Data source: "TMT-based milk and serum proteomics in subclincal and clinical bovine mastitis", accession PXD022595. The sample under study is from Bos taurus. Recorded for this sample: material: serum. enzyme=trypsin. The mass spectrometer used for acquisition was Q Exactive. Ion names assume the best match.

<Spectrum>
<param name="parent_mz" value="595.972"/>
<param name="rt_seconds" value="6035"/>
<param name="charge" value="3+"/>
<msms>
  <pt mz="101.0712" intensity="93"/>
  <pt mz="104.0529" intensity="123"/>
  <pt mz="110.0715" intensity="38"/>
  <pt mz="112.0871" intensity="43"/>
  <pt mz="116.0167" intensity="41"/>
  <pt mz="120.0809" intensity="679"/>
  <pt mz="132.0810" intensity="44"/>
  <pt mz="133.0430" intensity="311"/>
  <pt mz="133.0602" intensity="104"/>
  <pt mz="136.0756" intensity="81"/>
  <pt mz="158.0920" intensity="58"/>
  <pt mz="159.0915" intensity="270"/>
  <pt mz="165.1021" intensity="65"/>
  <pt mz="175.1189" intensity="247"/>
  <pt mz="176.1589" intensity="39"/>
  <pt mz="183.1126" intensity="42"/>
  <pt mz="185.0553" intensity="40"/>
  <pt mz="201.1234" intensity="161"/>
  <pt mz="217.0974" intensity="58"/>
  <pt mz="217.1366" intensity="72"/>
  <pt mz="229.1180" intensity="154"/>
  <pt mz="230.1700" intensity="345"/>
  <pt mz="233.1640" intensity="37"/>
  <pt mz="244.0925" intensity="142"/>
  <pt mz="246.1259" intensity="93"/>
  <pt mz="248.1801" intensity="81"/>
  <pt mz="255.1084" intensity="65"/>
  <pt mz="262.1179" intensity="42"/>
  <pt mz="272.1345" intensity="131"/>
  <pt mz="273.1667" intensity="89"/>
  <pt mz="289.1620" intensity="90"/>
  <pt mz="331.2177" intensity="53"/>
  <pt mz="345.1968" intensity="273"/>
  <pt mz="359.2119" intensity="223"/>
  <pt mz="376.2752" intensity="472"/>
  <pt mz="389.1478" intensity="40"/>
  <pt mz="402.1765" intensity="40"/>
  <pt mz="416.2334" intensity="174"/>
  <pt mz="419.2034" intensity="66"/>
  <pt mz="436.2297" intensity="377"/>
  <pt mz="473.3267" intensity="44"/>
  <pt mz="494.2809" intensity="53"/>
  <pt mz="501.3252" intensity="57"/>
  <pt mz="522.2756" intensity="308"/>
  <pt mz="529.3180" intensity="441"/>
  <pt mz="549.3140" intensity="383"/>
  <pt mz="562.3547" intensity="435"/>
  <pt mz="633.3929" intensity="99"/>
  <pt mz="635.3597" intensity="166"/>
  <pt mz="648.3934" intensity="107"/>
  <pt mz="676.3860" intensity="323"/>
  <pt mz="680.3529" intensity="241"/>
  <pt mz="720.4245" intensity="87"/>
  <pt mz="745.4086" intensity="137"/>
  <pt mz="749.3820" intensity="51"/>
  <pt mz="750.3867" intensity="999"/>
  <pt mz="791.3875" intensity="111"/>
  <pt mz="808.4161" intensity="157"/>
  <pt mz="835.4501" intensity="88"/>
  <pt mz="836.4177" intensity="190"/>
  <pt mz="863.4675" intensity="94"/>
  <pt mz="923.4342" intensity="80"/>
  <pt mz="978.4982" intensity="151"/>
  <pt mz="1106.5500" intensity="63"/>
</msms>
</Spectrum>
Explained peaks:
175.1189,y1
289.1620,y2
436.2297,y3
549.3140,y4
680.3529,y5
808.4161,y6
923.4342,y7
359.2119,b1
522.2756,b2
635.3597,b3
750.3867,b4
863.4675,b5
978.4982,b6
1106.5500,b7
158.0920,y1-NH3
272.1345,y2-NH3
419.2034,y3-NH3
791.3875,y6-NH3
331.2177,a1
494.2809,a2
201.1234,internal-LD-CO
229.1180,internal-LD
244.0925,internal-DQ
262.1179,internal-FN
101.0712,imm. Q
104.0529,imm. M
112.0871,imm. R-NH3
120.0809,imm. F
136.0756,imm. Y
230.1700,whole tag
Peptide: (+229.16)-EYLDIDQMIFNR
ID confidence: very strong, 99%
Modified residues: a TMT 6/10/11-plex tag on the N-terminus; Explained intensity: 57%; Precursor neutral mass: 1784.894 Da